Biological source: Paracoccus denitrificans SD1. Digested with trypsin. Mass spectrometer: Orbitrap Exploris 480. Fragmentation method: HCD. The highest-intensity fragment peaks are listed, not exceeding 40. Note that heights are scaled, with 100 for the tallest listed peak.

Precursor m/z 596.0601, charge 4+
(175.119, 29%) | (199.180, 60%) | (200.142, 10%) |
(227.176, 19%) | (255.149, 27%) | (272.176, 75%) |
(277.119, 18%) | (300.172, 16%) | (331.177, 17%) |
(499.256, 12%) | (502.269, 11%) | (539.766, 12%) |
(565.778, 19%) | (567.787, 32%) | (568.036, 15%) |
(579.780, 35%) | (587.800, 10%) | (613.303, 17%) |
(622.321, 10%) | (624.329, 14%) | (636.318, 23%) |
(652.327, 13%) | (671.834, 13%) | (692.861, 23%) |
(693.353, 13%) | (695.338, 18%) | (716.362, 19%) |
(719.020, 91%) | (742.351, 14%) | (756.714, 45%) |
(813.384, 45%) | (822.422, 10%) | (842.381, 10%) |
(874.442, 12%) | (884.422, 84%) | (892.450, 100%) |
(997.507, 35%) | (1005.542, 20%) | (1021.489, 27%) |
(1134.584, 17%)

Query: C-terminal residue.
Arginine [R].

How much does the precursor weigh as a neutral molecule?
The m/z less the proton mass (1.00728), all multiplied by 4, is 2380.211 Da.

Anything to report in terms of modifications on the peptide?
No, none.

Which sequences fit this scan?
  ILAEHRPDAIMHLAAESHVDR [99%]

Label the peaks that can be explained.
* 175.119 = y1
* 199.180 = a2
* 227.176 = b2
* 499.256 = y9^2
* 502.269 = b9^2
* 567.787 = y10^2
* 613.303 = y5
* 624.329 = b11^2
* 652.327 = y17^3
* 692.861 = b12^2
* 695.338 = y18^3
* 716.362 = y13-18^2
* 719.020 = y19^3
* 742.351 = y6
* 756.714 = y20^3
* 813.384 = y7
* 884.422 = y8
* 997.507 = y9

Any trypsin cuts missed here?
Missed cleavages: none.

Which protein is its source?
dTDP-glucose 4,6-dehydratase (Pden_2121, A1B3W9), residues 67 to 87.